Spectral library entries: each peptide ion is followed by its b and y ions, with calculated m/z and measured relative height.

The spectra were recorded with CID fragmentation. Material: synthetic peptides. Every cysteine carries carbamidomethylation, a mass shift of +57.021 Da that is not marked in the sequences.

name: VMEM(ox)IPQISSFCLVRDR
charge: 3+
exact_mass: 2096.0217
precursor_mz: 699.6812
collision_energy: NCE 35
peakList:
- [231.116, 26, "b_2+"]
- [273.161, 1, "y_4++"]
- [290.146, 3, "y_2+"]
- [360.159, 23, "b_3+"]
- [446.247, 3, "y_3+"]
- [483.253, 7, "y_7++"]
- [507.194, 50, "b_4+"]
- [526.769, 13, "y_8++"]
- [545.315, 5, "y_4+"]
- [570.285, 60, "y_9++"]
- [620.278, 93, "b_5+"]
- [626.827, 43, "y_10++"]
- [658.399, 11, "y_5+"]
- [690.856, 68, "y_11++"]
- [717.331, 4, "b_6+"]
- [739.383, 999, "y_12++"]
- [795.925, 181, "y_13++"]
- [818.430, 5, "y_6+"]
- [845.390, 5, "b_7+"]
- [869.442, 197, "y_14++"]
- [904.449, 7, "b_15++"]
- [933.964, 691, "y_15++"]
- [958.474, 24, "b_8+"]
- [961.962, 12, "b_16++"]
- [965.499, 2, "y_7+"]
- [999.484, 36, "y_16++"]
- [1045.506, 4, "b_9+"]
- [1052.531, 2, "y_8+"]
- [1132.538, 1, "b_10+"]
- [1139.563, 8, "y_9+"]
- [1252.647, 9, "y_10+"]
- [1380.705, 1, "y_11+"]
- [1552.721, 1, "b_13+"]

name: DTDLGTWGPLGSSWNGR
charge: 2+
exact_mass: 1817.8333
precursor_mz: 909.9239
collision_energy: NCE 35
peakList:
- [332.109, 37, "b_3+"]
- [346.183, 25, "y_3+"]
- [445.193, 45, "b_4+"]
- [487.246, 9, "y_9++"]
- [502.214, 53, "b_5+"]
- [532.263, 81, "y_4+"]
- [603.262, 111, "b_6+"]
- [608.797, 45, "y_11++"]
- [619.295, 162, "y_5+"]
- [687.831, 56, "y_13++"]
- [706.327, 118, "y_6+"]
- [744.373, 137, "y_14++"]
- [763.348, 294, "y_7+"]
- [789.341, 370, "b_7+"]
- [801.887, 171, "y_15++"]
- [846.363, 243, "b_8+"]
- [852.410, 39, "y_16++"]
- [876.432, 49, "y_8+"]
- [943.416, 10, "b_9+"]
- [973.485, 365, "y_9+"]
- [1030.506, 999, "y_10+"]
- [1056.500, 118, "b_10+"]
- [1113.521, 41, "b_11+"]
- [1200.553, 65, "b_12+"]
- [1216.586, 276, "y_11+"]
- [1287.585, 35, "b_13+"]
- [1317.633, 99, "y_12+"]
- [1374.655, 169, "y_13+"]
- [1473.664, 24, "b_14+"]
- [1587.707, 28, "b_15+"]
- [1602.766, 4, "y_15+"]
- [1644.729, 15, "b_16+"]

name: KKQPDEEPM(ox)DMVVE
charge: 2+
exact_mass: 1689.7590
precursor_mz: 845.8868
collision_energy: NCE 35
peakList:
- [247.129, 9, "y_2+"]
- [257.197, 8, "b_2+"]
- [346.197, 11, "y_3+"]
- [385.256, 39, "b_3+"]
- [428.214, 3, "b_7++"]
- [476.740, 4, "b_8++"]
- [477.238, 28, "y_4+"]
- [482.309, 3, "b_4+"]
- [550.258, 8, "b_9++"]
- [592.265, 8, "y_5+"]
- [597.336, 58, "b_5+"]
- [607.772, 32, "b_10++"]
- [673.292, 94, "b_11++"]
- [722.826, 622, "b_12++"]
- [726.378, 88, "b_6+"]
- [739.300, 10, "y_6+"]
- [772.360, 999, "b_13++"]
- [781.839, 62, "y_13++"]
- [836.353, 189, "y_7+"]
- [855.421, 86, "b_7+"]
- [952.473, 3, "b_8+"]
- [965.395, 23, "y_8+"]
- [1094.438, 21, "y_9+"]
- [1099.509, 19, "b_9+"]
- [1209.465, 2, "y_10+"]
- [1214.536, 113, "b_10+"]
- [1306.518, 61, "y_11+"]
- [1345.576, 34, "b_11+"]
- [1434.576, 18, "y_12+"]
- [1444.645, 31, "b_12+"]
- [1543.713, 2, "b_13+"]
- [1562.671, 8, "y_13+"]

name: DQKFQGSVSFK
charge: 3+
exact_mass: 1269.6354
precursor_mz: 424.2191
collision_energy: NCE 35
peakList:
- [147.113, 100, "y_1+"]
- [191.110, 14, "y_3++"]
- [240.644, 46, "y_4++"]
- [244.093, 228, "b_2+"]
- [260.132, 55, "b_4++"]
- [284.160, 67, "y_5++"]
- [294.181, 55, "y_2+"]
- [312.671, 29, "y_6++"]
- [324.161, 86, "b_5++"]
- [352.672, 52, "b_6++"]
- [372.188, 76, "b_3+"]
- [376.701, 55, "y_7++"]
- [381.213, 419, "y_3+"]
- [396.188, 382, "b_7++"]
- [445.722, 47, "b_8++"]
- [450.235, 108, "y_8++"]
- [480.282, 277, "y_4+"]
- [489.238, 50, "b_9++"]
- [514.282, 999, "y_9++"]
- [519.256, 81, "b_4+"]
- [562.772, 84, "b_10++"]
- [567.314, 130, "y_5+"]
- [578.311, 75, "y_10++"]
- [624.335, 411, "y_6+"]
- [647.315, 36, "b_5+"]
- [704.336, 17, "b_6+"]
- [752.394, 18, "y_7+"]
- [791.368, 15, "b_7+"]
- [890.437, 2, "b_8+"]
- [899.462, 26, "y_8+"]
- [977.469, 1, "b_9+"]
- [1124.537, 1, "b_10+"]

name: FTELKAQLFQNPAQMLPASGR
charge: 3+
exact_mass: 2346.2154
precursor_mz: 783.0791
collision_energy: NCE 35
peakList:
- [232.140, 11, "y_2+"]
- [244.135, 9, "y_5++"]
- [249.123, 10, "b_2+"]
- [300.677, 14, "y_6++"]
- [310.176, 8, "b_5++"]
- [319.172, 18, "y_3+"]
- [366.197, 14, "y_7++"]
- [378.166, 13, "b_3+"]
- [390.210, 32, "y_4+"]
- [430.226, 22, "y_8++"]
- [465.745, 7, "y_9++"]
- [466.266, 9, "b_8++"]
- [487.262, 999, "y_5+"]
- [491.250, 38, "b_4+"]
- [514.271, 246, "y_10++"]
- [539.800, 29, "b_9++"]
- [571.293, 127, "y_11++"]
- [600.346, 310, "y_6+"]
- [603.830, 54, "b_10++"]
- [619.345, 45, "b_5+"]
- [635.322, 116, "y_12++"]
- [660.851, 136, "b_11++"]
- [690.382, 35, "b_6+"]
- [708.856, 209, "y_13++"]
- [731.387, 300, "y_7+"]
- [744.896, 112, "b_13++"]
- [765.398, 336, "y_14++"]
- [808.925, 155, "b_14++"]
- [818.441, 85, "b_7+"]
- [829.428, 31, "y_15++"]
- [859.445, 216, "y_8+"]
- [874.445, 377, "b_15++"]
- [928.994, 29, "y_17++"]
- [930.987, 336, "b_16++"]
- [931.525, 607, "b_8+"]
- [979.514, 21, "b_17++"]
- [985.536, 29, "y_18++"]
- [1027.535, 229, "y_10+"]
- [1050.057, 42, "y_19++"]
- [1058.548, 25, "b_19++"]
- [1078.593, 84, "b_9+"]
- [1087.059, 11, "b_20++"]
- [1100.581, 9, "y_20++"]
- [1141.578, 80, "y_11+"]
- [1206.652, 72, "b_10+"]
- [1269.637, 11, "y_12+"]
- [1320.695, 101, "b_11+"]
- [1416.705, 3, "y_13+"]
- [1417.747, 2, "b_12+"]
- [1488.785, 14, "b_13+"]
- [1616.843, 1, "b_14+"]
- [1860.968, 3, "b_16+"]

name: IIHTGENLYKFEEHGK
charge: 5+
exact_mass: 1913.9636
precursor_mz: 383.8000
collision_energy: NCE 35
peakList:
- [114.403, 1, "y_3+++"]
- [147.113, 42, "y_1+"]
- [157.417, 20, "y_4+++"]
- [171.100, 77, "y_3++"]
- [182.621, 70, "b_3++"]
- [200.431, 36, "y_5+++"]
- [204.134, 80, "y_2+"]
- [227.175, 134, "b_2+"]
- [233.145, 12, "b_4++"]
- [235.622, 190, "y_4++"]
- [249.454, 109, "y_6+++"]
- [292.152, 60, "y_7+++"]
- [300.143, 28, "y_5++"]
- [326.177, 149, "b_6++"]
- [341.193, 100, "y_3+"]
- [346.507, 106, "y_8+++"]
- [364.234, 162, "b_3+"]
- [373.677, 640, "y_6++"]
- [384.201, 8, "y_9+++"]
- [390.549, 49, "b_10+++"]
- [422.216, 159, "y_10+++"]
- [437.725, 390, "y_7++"]
- [439.571, 60, "b_11+++"]
- [439.740, 60, "b_8++"]
- [465.230, 99, "y_11+++"]
- [465.282, 99, "b_4+"]
- [470.236, 72, "y_4+"]
- [482.586, 135, "b_12+++"]
- [484.237, 200, "y_12+++"]
- [517.919, 646, "y_13+++"]
- [519.256, 999, "y_8++"]
- [521.272, 48, "b_9++"]
- [522.303, 39, "b_5+"]
- [525.600, 60, "b_13+++"]
- [563.606, 108, "y_14+++"]
- [571.286, 15, "b_14+++"]
- [575.798, 219, "y_9++"]
- [585.319, 16, "b_10++"]
- [590.293, 11, "b_15+++"]
- [599.278, 35, "y_5+"]
- [601.300, 24, "y_15+++"]
- [632.820, 204, "y_10++"]
- [651.346, 29, "b_6+"]
- [658.854, 38, "b_11++"]
- [697.341, 55, "y_11++"]
- [723.375, 14, "b_12++"]
- [725.852, 71, "y_12++"]
- [746.347, 75, "y_6+"]
- [765.389, 59, "b_7+"]
- [776.376, 5, "y_13++"]
- [856.426, 1, "b_14++"]
- [874.442, 3, "y_7+"]
- [878.473, 14, "b_8+"]
- [1041.536, 3, "b_9+"]

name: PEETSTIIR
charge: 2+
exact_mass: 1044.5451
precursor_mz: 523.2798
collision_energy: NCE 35
peakList:
- [175.119, 41, "y_1+"]
- [227.103, 339, "b_2+"]
- [288.203, 56, "y_2+"]
- [295.187, 1, "y_5++"]
- [345.711, 1, "y_6++"]
- [356.145, 189, "b_3+"]
- [401.287, 56, "y_3+"]
- [410.232, 1, "y_7++"]
- [457.193, 88, "b_4+"]
- [474.753, 3, "y_8++"]
- [502.335, 120, "y_4+"]
- [544.225, 17, "b_5+"]
- [589.367, 251, "y_5+"]
- [645.273, 8, "b_6+"]
- [690.414, 432, "y_6+"]
- [758.357, 15, "b_7+"]
- [819.457, 999, "y_7+"]
- [871.441, 22, "b_8+"]
- [948.500, 237, "y_8+"]

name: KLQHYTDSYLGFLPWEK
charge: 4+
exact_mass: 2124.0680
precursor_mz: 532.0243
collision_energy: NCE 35
peakList:
- [169.773, 1, "b_4+++"]
- [224.127, 1, "b_5+++"]
- [231.621, 2, "y_3++"]
- [242.186, 5, "b_2+"]
- [254.156, 4, "b_4++"]
- [276.155, 13, "y_2+"]
- [280.147, 143, "y_4++"]
- [296.152, 3, "b_7+++"]
- [325.163, 4, "b_8+++"]
- [335.687, 2, "b_5++"]
- [336.689, 73, "y_5++"]
- [370.245, 10, "b_3+"]
- [379.517, 5, "b_9+++"]
- [386.211, 18, "b_6++"]
- [410.224, 78, "y_6++"]
- [417.212, 75, "b_10+++"]
- [436.219, 125, "b_11+++"]
- [438.734, 70, "y_7++"]
- [462.235, 24, "y_3+"]
- [485.242, 85, "b_12+++"]
- [487.241, 25, "b_8++"]
- [495.276, 44, "y_8++"]
- [507.304, 10, "b_4+"]
- [555.287, 78, "b_14+++"]
- [559.287, 680, "y_4+"]
- [568.772, 200, "b_9++"]
- [617.314, 29, "b_15+++"]
- [620.324, 5, "y_10++"]
- [625.314, 114, "b_10++"]
- [653.825, 433, "b_11++"]
- [660.328, 48, "b_16+++"]
- [666.332, 87, "y_16+++"]
- [670.367, 7, "b_5+"]
- [672.372, 130, "y_5+"]
- [727.359, 999, "b_12++"]
- [728.361, 294, "y_12++"]
- [771.415, 4, "b_6+"]
- [783.901, 197, "b_13++"]
- [819.440, 41, "y_6+"]
- [832.428, 5, "b_14++"]
- [876.461, 99, "y_7+"]
- [878.422, 20, "y_14++"]
- [886.442, 49, "b_7+"]
- [925.467, 24, "b_15++"]
- [942.452, 1, "y_15++"]
- [973.474, 1, "b_8+"]
- [989.545, 2, "y_8+"]
- [989.989, 2, "b_16++"]
- [1136.537, 1, "b_9+"]
- [1152.609, 1, "y_9+"]
- [1249.621, 1, "b_10+"]
- [1306.643, 1, "b_11+"]

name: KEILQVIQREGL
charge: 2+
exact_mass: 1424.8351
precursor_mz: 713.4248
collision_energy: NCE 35
peakList:
- [258.145, 101, "b_2+"]
- [318.166, 9, "y_3+"]
- [356.224, 28, "b_6++"]
- [358.208, 6, "y_6++"]
- [371.229, 216, "b_3+"]
- [412.766, 7, "b_7++"]
- [474.267, 574, "y_4+"]
- [484.313, 269, "b_4+"]
- [528.314, 27, "y_9++"]
- [554.846, 328, "b_9++"]
- [602.326, 711, "y_5+"]
- [612.372, 191, "b_5+"]
- [619.367, 999, "b_10++"]
- [647.878, 668, "b_11++"]
- [649.377, 57, "y_11++"]
- [715.410, 7, "y_6+"]
- [814.478, 802, "y_7+"]
- [824.524, 342, "b_7+"]
- [942.537, 803, "y_8+"]
- [952.583, 280, "b_8+"]
- [1055.621, 659, "y_9+"]
- [1108.684, 51, "b_9+"]
- [1168.705, 445, "y_10+"]
- [1237.726, 8, "b_10+"]
- [1297.747, 308, "y_11+"]

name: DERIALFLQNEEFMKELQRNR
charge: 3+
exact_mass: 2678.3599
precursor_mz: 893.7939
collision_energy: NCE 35
peakList:
- [287.164, 6, "y_4++"]
- [289.162, 35, "y_2+"]
- [293.153, 5, "b_5++"]
- [343.706, 116, "y_5++"]
- [401.178, 101, "b_3+"]
- [408.228, 18, "y_6++"]
- [423.229, 12, "b_7++"]
- [445.263, 25, "y_3+"]
- [472.275, 40, "y_7++"]
- [514.262, 29, "b_4+"]
- [537.795, 104, "y_8++"]
- [573.322, 22, "y_4+"]
- [585.299, 61, "b_5+"]
- [600.822, 44, "b_10++"]
- [611.330, 325, "y_9++"]
- [665.344, 40, "b_11++"]
- [675.851, 352, "y_10++"]
- [686.406, 96, "y_5+"]
- [698.383, 131, "b_6+"]
- [729.865, 20, "b_12++"]
- [740.372, 22, "y_11++"]
- [797.394, 212, "y_12++"]
- [803.399, 102, "b_13++"]
- [815.448, 82, "y_6+"]
- [845.452, 267, "b_7+"]
- [861.423, 527, "y_13++"]
- [868.919, 103, "b_14++"]
- [917.965, 274, "y_14++"]
- [943.543, 73, "y_7+"]
- [958.536, 145, "b_8+"]
- [991.499, 479, "y_15++"]
- [997.488, 102, "b_16++"]
- [1048.041, 366, "y_16++"]
- [1086.594, 108, "b_9+"]
- [1118.059, 42, "b_18++"]
- [1140.102, 999, "y_18++"]
- [1196.110, 244, "b_19++"]
- [1200.637, 87, "b_10+"]
- [1218.152, 26, "y_19++"]
- [1221.652, 38, "y_9+"]
- [1253.131, 398, "b_20++"]
- [1282.674, 50, "y_20++"]
- [1329.680, 103, "b_11+"]
- [1350.695, 25, "y_10+"]
- [1458.722, 137, "b_12+"]
- [1593.780, 13, "y_12+"]
- [1605.791, 43, "b_13+"]
- [1721.839, 3, "y_13+"]
- [1736.831, 40, "b_14+"]
- [1864.926, 12, "b_15+"]
- [1993.969, 9, "b_16+"]

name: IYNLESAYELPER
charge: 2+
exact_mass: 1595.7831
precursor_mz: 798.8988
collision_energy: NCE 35
peakList:
- [277.155, 42, "b_2+"]
- [304.162, 8, "y_2+"]
- [391.198, 138, "b_3+"]
- [401.214, 999, "y_3+"]
- [439.224, 1, "y_7++"]
- [482.740, 1, "y_8++"]
- [504.282, 92, "b_4+"]
- [514.298, 667, "y_4+"]
- [547.262, 5, "y_9++"]
- [603.804, 5, "y_10++"]
- [633.324, 206, "b_5+"]
- [643.341, 373, "y_5+"]
- [660.825, 56, "y_11++"]
- [720.356, 58, "b_6+"]
- [742.357, 32, "y_12++"]
- [791.393, 21, "b_7+"]
- [806.404, 481, "y_6+"]
- [877.441, 238, "y_7+"]
- [954.457, 145, "b_8+"]
- [964.473, 715, "y_8+"]
- [1083.499, 391, "b_9+"]
- [1093.516, 476, "y_9+"]
- [1196.583, 802, "b_10+"]
- [1206.600, 118, "y_10+"]
- [1293.636, 8, "b_11+"]
- [1320.643, 169, "y_11+"]
- [1422.679, 24, "b_12+"]
- [1483.706, 5, "y_12+"]

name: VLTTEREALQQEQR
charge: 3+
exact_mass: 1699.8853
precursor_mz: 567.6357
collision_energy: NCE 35
peakList:
- [175.119, 4, "y_1+"]
- [213.160, 62, "b_2+"]
- [280.643, 11, "y_4++"]
- [303.178, 20, "y_2+"]
- [314.207, 20, "b_3+"]
- [344.672, 28, "y_5++"]
- [350.703, 2, "b_6++"]
- [401.214, 31, "y_6++"]
- [415.224, 7, "b_7++"]
- [415.255, 7, "b_4+"]
- [432.220, 40, "y_3+"]
- [436.733, 16, "y_7++"]
- [450.743, 34, "b_8++"]
- [501.254, 10, "y_8++"]
- [507.285, 49, "b_9++"]
- [544.298, 13, "b_5+"]
- [560.279, 93, "y_4+"]
- [571.314, 4, "b_10++"]
- [579.305, 25, "y_9++"]
- [635.344, 35, "b_11++"]
- [643.826, 17, "y_10++"]
- [688.337, 66, "y_5+"]
- [694.350, 101, "y_11++"]
- [699.865, 35, "b_12++"]
- [700.399, 35, "b_6+"]
- [744.874, 999, "y_12++"]
- [763.894, 13, "b_13++"]
- [801.416, 70, "y_13++"]
- [801.421, 70, "y_6+"]
- [829.441, 8, "b_7+"]
- [872.458, 6, "y_7+"]
- [900.479, 20, "b_8+"]
- [1001.501, 1, "y_8+"]
- [1013.563, 13, "b_9+"]
- [1141.621, 4, "b_10+"]

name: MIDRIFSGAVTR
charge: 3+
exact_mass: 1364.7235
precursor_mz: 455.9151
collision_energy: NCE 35
peakList:
- [175.119, 45, "y_1+"]
- [188.121, 21, "y_3++"]
- [223.640, 15, "y_4++"]
- [245.132, 81, "b_2+"]
- [252.150, 16, "y_5++"]
- [276.167, 85, "y_2+"]
- [295.666, 86, "y_6++"]
- [315.176, 31, "b_5++"]
- [360.159, 63, "b_3+"]
- [369.201, 122, "y_7++"]
- [375.235, 404, "y_3+"]
- [388.710, 207, "b_6++"]
- [432.226, 207, "b_7++"]
- [446.272, 753, "y_4+"]
- [460.737, 10, "b_8++"]
- [496.255, 117, "b_9++"]
- [503.294, 207, "y_5+"]
- [545.789, 104, "b_10++"]
- [561.307, 999, "y_10++"]
- [590.326, 311, "y_6+"]
- [617.849, 742, "y_11++"]
- [629.344, 54, "b_5+"]
- [737.394, 37, "y_7+"]
- [776.412, 77, "b_6+"]
- [850.478, 6, "y_8+"]
- [863.444, 29, "b_7+"]
- [920.466, 21, "b_8+"]
- [991.503, 7, "b_9+"]